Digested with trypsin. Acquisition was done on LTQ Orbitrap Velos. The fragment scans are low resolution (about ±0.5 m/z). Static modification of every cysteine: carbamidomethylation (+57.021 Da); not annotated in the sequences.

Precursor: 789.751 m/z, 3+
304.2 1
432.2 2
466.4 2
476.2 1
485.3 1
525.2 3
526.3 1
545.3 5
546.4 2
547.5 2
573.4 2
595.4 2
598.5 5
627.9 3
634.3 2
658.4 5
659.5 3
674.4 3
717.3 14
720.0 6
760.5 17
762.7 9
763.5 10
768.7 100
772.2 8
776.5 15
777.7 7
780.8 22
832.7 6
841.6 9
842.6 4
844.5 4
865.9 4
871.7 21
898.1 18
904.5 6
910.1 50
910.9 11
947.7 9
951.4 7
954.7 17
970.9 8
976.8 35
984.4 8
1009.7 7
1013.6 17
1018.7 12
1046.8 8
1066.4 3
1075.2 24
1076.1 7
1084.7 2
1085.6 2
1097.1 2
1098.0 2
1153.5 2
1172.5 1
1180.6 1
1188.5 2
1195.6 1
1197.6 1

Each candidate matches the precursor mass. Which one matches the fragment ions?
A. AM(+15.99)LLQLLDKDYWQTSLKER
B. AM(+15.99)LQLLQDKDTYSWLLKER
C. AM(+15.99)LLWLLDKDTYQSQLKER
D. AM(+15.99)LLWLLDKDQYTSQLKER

The answer is AM(+15.99)LQLLQDKDTYSWLLKER, option B. The b and y ions that match come to 9 for A, 20 for B, 10 for C and 8 for D.

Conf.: 0.99
Peak identities: 432.2 y3, 545.3 y4, 546.4 y4 iso1, 573.4 b5, 598.5 y9++, 658.4 y5, 717.3 y17+++, 720.0 y11++, 762.7 b13++, 768.7 y12-H2O++, 841.6 y13++, 844.5 y6, 898.1 y14++, 954.7 y15++, 1009.7 y16-H2O++, 1018.7 y16++, 1075.2 y17++, 1097.1 b18++